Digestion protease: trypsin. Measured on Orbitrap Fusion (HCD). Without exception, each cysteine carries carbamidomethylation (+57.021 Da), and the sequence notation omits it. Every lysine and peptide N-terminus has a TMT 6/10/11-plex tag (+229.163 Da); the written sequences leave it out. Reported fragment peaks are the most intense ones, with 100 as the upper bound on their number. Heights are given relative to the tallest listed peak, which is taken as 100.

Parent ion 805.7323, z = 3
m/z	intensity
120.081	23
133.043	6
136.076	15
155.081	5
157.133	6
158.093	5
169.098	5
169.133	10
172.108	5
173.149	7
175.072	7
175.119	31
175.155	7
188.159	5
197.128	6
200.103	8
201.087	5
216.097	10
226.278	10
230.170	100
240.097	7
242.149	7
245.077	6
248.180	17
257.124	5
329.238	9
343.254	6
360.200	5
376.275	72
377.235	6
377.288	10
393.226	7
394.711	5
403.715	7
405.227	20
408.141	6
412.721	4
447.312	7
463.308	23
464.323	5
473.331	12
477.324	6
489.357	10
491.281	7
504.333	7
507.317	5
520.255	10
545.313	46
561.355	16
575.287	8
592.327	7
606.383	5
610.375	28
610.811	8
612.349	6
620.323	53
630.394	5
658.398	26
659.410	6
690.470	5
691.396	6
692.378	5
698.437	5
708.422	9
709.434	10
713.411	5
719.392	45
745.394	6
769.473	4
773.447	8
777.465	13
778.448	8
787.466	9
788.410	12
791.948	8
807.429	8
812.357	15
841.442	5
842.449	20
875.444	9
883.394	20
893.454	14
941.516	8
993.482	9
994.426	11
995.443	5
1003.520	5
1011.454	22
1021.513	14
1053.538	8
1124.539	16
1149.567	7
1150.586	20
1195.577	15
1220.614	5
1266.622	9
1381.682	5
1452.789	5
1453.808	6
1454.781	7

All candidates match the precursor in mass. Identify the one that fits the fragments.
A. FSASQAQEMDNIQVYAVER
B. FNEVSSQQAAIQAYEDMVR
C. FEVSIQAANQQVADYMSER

Answer B: FNEVSSQQAAIQAYEDMVR. The number of matched b and y ions is 2 for A, 17 for B and 3 for C.

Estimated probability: 99%
Explained peaks: 230.170: whole tag, 620.323: b(3), 719.392: b(4), 175.119: y(1), 120.081: immonium F, 1011.454: y(8), 405.227: y(3), 883.394: y(7), 1124.539: y(9), 812.357: y(6), 1195.577: y(10), 136.076: immonium Y, 893.454: b(6), 1021.513: b(7), 788.410: b(5)-H2O, 994.426: y(8)-NH3, 520.255: y(4), 875.444: b(6)-H2O, 1266.622: y(11), 592.327: a(3), 491.281: b(2), 1149.567: b(8), 377.235: b(1), 408.141: int. YED, 691.396: a(4), 158.093: y(1)-NH3, 1220.614: b(9)